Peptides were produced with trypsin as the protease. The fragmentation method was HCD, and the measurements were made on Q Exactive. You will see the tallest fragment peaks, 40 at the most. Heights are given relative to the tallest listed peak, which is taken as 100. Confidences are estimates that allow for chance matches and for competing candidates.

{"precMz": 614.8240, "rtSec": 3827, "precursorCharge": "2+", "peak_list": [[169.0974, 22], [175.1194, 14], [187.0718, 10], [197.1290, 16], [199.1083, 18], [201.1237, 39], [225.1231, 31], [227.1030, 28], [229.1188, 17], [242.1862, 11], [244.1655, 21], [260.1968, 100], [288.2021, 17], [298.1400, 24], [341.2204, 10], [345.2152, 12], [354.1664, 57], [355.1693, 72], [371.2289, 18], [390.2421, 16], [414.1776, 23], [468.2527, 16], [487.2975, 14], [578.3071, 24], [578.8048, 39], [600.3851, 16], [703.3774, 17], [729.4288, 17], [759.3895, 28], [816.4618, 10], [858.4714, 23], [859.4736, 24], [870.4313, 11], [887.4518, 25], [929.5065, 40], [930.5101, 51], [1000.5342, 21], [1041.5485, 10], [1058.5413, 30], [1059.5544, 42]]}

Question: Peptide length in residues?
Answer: 11 amino acid residues.

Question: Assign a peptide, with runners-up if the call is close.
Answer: EVLQDEGITPK
P(correct): 0.99

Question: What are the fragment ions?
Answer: a2 = 201.12, b2 = 229.12, y2 = 244.17, y3 = 345.22, y7 = 759.39, y8-NH3 = 870.43, y8 = 887.45, y9 = 1000.53

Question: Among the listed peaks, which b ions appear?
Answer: b2.